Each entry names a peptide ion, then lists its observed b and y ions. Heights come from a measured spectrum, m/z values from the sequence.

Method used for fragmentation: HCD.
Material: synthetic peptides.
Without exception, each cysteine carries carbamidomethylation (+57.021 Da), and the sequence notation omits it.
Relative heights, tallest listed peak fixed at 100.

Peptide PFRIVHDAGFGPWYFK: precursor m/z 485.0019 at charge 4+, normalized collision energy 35
147.11(25) y1
245.13(4) b2
289.16(5) b7(3+)
294.18(37) y2
312.84(2) b8(3+)
331.85(5) b9(3+)
370.69(34) y5(2+)
375.72(19) b6(2+)
399.20(3) y6(2+)
401.23(7) b3
433.24(56) b7(2+)
457.24(40) y3
468.76(28) b8(2+)
497.27(100) b9(2+)
514.31(3) b4
570.80(15) b10(2+)
599.31(68) b11(2+)
613.38(14) b5
643.32(33) y4
647.84(2) b12(2+)
740.38(13) y5
750.44(6) b6
797.40(6) y6
993.53(4) b9

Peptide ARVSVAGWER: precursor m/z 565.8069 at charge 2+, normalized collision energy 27
175.12(100) y1
228.15(18) b2
513.31(9) b5
547.26(17) y4
584.35(16) b6
618.30(25) y5
641.37(12) b7
717.37(15) y6
804.40(33) y7
827.45(33) b8
903.47(61) y8
956.49(62) b9

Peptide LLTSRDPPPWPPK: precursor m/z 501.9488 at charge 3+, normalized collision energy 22
147.11(1) y1
227.18(13) b2
244.17(1) y2
328.22(1) b3
341.22(7) y3
343.70(2) b6(2+)
361.21(2) y6(2+)
392.22(3) b7(2+)
409.73(4) y7(2+)
440.75(3) b8(2+)
489.27(2) b9(2+)
527.30(1) y4
582.31(1) b10(2+)
588.81(5) y10(2+)
624.35(7) y5
630.84(1) b11(2+)
639.34(100) y11(2+)
686.38(4) b6
695.88(17) y12(2+)
721.40(3) y6
783.44(3) b7
818.46(11) y7
1163.62(1) b10

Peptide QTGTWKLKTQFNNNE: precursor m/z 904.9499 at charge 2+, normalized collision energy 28
230.11(62) b2
262.10(32) y2
490.19(70) y4
637.26(53) y5
790.40(33) y13(2+)
831.42(100) b14(2+)
994.46(56) y8
1107.54(67) y9
1235.64(37) y10
1421.72(46) y11

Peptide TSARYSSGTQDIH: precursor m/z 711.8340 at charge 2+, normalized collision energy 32
156.08(100) y1
189.09(2) b2
269.16(29) y2
384.19(5) y3
416.23(3) b4
456.21(1) b9(2+)
512.25(1) y4
520.24(1) b10(2+)
577.76(10) b11(2+)
579.29(2) b5
613.29(1) y5
617.79(1) y11(2+)
634.30(1) b12(2+)
661.31(1) y12(2+)
666.32(3) b6
670.32(1) y6
753.35(3) b7
757.35(2) y7
810.37(4) b8
844.38(2) y8
911.42(6) b9
1007.44(1) y9
1039.48(6) b10
1154.51(100) b11
1267.59(32) b12

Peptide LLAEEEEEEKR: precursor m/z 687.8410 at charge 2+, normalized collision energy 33
175.12(24) y1
227.18(58) b2
298.21(16) b3
303.21(12) y2
410.20(1) y6(2+)
427.26(4) b4
432.26(8) y3
474.72(7) y7(2+)
539.24(13) y8(2+)
556.30(1) b5
561.30(14) y4
574.76(49) y9(2+)
631.30(26) y10(2+)
685.34(1) b6
690.34(20) y5
819.38(31) y6
948.43(41) y7
1077.47(37) y8
1148.51(100) y9
1261.59(6) y10

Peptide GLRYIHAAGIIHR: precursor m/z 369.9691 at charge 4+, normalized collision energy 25
156.59(10) y2(2+)
164.11(1) b3(2+)
171.11(1) b2
175.12(17) y1
213.13(10) y3(2+)
269.68(1) y4(2+)
292.17(9) y8(3+)
298.19(7) y5(2+)
312.18(73) y2
327.21(4) b3
329.87(1) y9(3+)
333.71(9) y6(2+)
369.22(12) y7(2+)
370.71(43) b6(2+)
384.22(1) y10(3+)
406.23(18) b7(2+)
425.26(31) y3
436.25(2) y11(3+)
437.75(11) y8(2+)
441.75(17) b8(2+)
470.26(100) b9(2+)
490.28(7) b4
526.80(15) b10(2+)
538.35(2) y4
583.35(1) b11(2+)
595.37(12) y5
603.36(13) b5
666.40(5) y6
737.44(3) y7
740.42(3) b6
811.46(1) b7
939.52(4) b9
1052.60(1) b10

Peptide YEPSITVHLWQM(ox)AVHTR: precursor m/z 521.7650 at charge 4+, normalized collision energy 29
175.12(4) y1
207.12(2) y3(2+)
256.65(1) y4(2+)
276.17(4) y2
292.17(1) y5(2+)
293.11(41) b2
365.69(2) y6(2+)
413.23(13) y3
429.72(2) y7(2+)
432.22(2) y10(3+)
498.93(4) y12(3+)
512.29(6) y4
522.76(8) y8(2+)
536.62(5) y13(3+)
565.63(11) y14(3+)
579.30(8) y9(2+)
583.33(9) y5
597.98(100) y15(3+)
647.83(12) y10(2+)
697.36(6) y11(2+)
730.37(5) y6
747.89(17) y12(2+)
804.43(13) y13(2+)
847.94(21) y14(2+)
858.43(5) y7
1044.50(4) y8
1157.59(2) y9

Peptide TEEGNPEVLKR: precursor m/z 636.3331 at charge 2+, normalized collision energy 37
175.12(38) y1
231.10(46) b2
303.21(9) y2
360.14(5) b3
371.23(17) y6(2+)
416.30(12) y3
417.16(1) b4
515.37(21) y4
521.29(1) y9(2+)
644.41(10) y5
741.46(100) y6
855.50(9) y7
912.53(34) y8
1041.57(33) y9
1170.61(1) y10

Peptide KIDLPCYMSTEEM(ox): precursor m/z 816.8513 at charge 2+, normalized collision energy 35
166.05(100) y1
242.19(3) b2
295.10(30) y2
357.21(12) b3
424.14(4) y3
470.30(20) b4
525.19(6) y4
567.35(2) b5
612.22(5) y5
727.38(8) b6
743.26(2) y6
890.44(13) b7
1021.48(10) b8
1108.52(5) b9
1163.41(4) y9
1209.56(2) b10
1338.61(4) b11

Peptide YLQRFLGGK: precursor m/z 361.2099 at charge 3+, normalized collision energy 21
147.11(2) y1
187.62(1) y4(2+)
204.13(2) y2
261.16(8) y3
261.16(8) y5(2+)
277.15(5) b2
281.16(1) b4(2+)
339.21(5) y6(2+)
354.70(1) b5(2+)
374.24(2) y4
403.24(100) y7(2+)
405.21(1) b3
411.24(1) b6(2+)
459.78(79) y8(2+)
468.26(1) b8(2+)
521.31(1) y5
561.31(1) b4
708.38(1) b5
805.47(1) y7

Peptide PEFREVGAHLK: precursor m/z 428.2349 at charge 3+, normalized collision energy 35
147.11(46) y1
199.13(2) y3(2+)
227.10(13) b2
260.20(36) y2
265.64(4) b4(2+)
330.16(10) b5(2+)
379.70(3) b6(2+)
397.26(7) y3
408.21(5) b7(2+)
443.72(7) b8(2+)
455.27(2) y8(2+)
468.29(3) y4
512.25(22) b9(2+)
525.31(14) y5
528.80(58) y9(2+)
530.27(2) b4
568.80(2) b10(2+)
593.32(100) y10(2+)
624.38(3) y6
659.31(5) b5
753.43(2) y7
758.38(2) b6
815.40(7) b7
886.44(66) b8
1023.50(4) b9

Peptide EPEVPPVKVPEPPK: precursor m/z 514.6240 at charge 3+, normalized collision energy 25
147.11(1) y1
227.10(1) b2
244.17(1) y2
284.16(2) y5(2+)
341.22(6) y3
397.74(1) y7(2+)
495.80(6) y9(2+)
544.33(100) y10(2+)
567.31(5) y5
593.86(4) y11(2+)
658.38(6) y12(2+)
666.38(1) y6
990.60(1) y9

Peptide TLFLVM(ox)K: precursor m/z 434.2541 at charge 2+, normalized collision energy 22
147.11(1) y1
215.14(37) b2
294.15(4) y2
327.19(5) y5(2+)
362.21(4) b3
383.73(3) y6(2+)
393.22(7) y3
475.29(1) b4
506.30(12) y4
574.36(1) b5
653.37(100) y5
721.40(1) b6
766.45(3) y6